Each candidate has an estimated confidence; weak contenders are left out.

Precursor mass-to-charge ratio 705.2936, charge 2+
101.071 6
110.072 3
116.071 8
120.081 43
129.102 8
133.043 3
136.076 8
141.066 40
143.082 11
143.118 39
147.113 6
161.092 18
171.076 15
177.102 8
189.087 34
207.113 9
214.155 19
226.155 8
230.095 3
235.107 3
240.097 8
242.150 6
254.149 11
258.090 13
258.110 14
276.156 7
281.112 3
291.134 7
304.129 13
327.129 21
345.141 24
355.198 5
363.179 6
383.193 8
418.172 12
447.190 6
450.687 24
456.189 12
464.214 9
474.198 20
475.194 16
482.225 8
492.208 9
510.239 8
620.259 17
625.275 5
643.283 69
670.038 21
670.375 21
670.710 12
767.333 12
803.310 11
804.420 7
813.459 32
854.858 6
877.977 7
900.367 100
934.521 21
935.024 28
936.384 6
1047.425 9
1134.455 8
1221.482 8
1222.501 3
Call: STSSFPC(cam)PAGHFN(deam)
Reliability: 0.99
Elemental formula: C61H84N16O21S | Mass error: +0.6 ppm | Explained intensity: 48% | Organism: Homo sapiens | Residues whose order the peaks leave open: S1-T2, P8-A9, F12-N13
Annotated peaks: y8+ = 900.367, y6+ = 643.283, imm F = 120.081, b2+ = 189.087, y8++ = 450.687, b4-H2O+ = 345.141, a2+ = 161.092, int PC(cam)PAGH = 620.259, y4+ = 475.194, b2-H2O+ = 171.076, b3-H2O+ = 258.110, int PC(cam) = 258.090, y3+ = 418.172, y7+ = 803.310, y9+ = 1047.425, int SF-CO = 207.113, b5-H2O+ = 492.208, y10+ = 1134.455, int PAGH = 363.179, y2+ = 281.112, int PC(cam)-CO = 230.095, imm H = 110.072, imm C(cam) = 133.043, int SF = 235.107

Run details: Sample origin: Homo sapiens. For these spectra the fragmentation method was HCD.